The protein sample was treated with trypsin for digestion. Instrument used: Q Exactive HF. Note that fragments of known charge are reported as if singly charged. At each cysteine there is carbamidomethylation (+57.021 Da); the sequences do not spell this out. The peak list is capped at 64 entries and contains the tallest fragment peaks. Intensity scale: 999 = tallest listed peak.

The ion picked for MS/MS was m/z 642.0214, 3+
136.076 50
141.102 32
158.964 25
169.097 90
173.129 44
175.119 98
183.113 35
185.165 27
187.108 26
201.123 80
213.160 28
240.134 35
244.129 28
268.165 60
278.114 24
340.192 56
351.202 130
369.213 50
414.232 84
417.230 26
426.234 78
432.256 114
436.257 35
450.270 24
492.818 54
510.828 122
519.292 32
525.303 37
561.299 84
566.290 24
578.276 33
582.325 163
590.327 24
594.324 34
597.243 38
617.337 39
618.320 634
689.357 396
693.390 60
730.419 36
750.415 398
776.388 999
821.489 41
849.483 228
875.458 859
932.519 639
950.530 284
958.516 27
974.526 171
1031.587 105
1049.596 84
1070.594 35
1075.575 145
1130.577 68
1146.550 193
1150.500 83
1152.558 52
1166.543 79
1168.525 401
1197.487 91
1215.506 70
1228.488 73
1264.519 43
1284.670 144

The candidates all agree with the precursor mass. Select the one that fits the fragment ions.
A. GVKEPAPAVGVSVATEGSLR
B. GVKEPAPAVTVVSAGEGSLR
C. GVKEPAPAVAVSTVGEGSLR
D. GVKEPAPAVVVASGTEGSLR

The answer is GVKEPAPAVTVVSAGEGSLR, option B. b and y ions with a match: 10 for A, 17 for B, 11 for C and 10 for D.

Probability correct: 99%
What each peak is: y1 = 175.119; y4 = 432.256; y5 = 561.299; y6 = 618.320; y7 = 689.357; y8 = 776.388; y9 = 875.458; y10 = 974.526; y11 = 1075.575; b4 = 414.232; b6 = 582.325; b7^2+ = 340.192; b8 = 750.415; b9 = 849.483; b10 = 950.530; b11 = 1049.596; b11^2+ = 525.303; b3-NH3 = 268.165; b10-H2O = 932.519; b11-H2O = 1031.587; a9 = 821.489; int PA-CO = 141.102; int PA = 169.097; int VT-CO = 173.129; int VT-H2O = 183.113; int VS = 187.108; int VT = 201.123; int APA = 240.134; int PAVT = 369.213; int KEPA = 426.234; int PAPAV = 436.257